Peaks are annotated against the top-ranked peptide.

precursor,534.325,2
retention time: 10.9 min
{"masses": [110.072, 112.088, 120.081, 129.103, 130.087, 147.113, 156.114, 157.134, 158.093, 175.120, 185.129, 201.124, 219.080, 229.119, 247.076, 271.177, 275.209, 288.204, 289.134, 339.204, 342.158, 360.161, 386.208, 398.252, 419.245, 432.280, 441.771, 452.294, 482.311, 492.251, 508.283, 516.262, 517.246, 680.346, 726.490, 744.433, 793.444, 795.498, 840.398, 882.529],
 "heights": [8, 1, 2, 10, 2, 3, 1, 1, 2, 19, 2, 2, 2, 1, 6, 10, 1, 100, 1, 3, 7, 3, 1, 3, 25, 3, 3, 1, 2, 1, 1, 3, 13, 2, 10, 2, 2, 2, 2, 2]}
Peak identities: {"y1-H2O": 129.103, "y6": 726.490, "imm H": 110.072, "b3": 342.158, "y7^2+": 432.280, "y1": 147.113, "b7": 793.444, "y1-NH3": 130.087, "imm F": 120.081, "y2": 275.209}
Peptide call: FGHPLQIKK [0.90]
Modified residues: none; Calculated mass: 1066.6287 Da; Intensity explained: 18%; Bonds covered: 4 of 8; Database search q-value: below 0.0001; Organism: Methanococcus maripaludis; Residues whose order the peaks leave open: F1-G2, P4-I7

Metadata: The study's record names Nitratidesulfovibrio vulgaris str. Hildenborough and Methanococcus maripaludis S2. The sample: material: whole cells; medium: CCMA medium, anaerobic, 37 °C; time: stationary phase. The digest was prepared with trypsin. Instrument: Orbitrap Exploris 480 (fragmentation by HCD).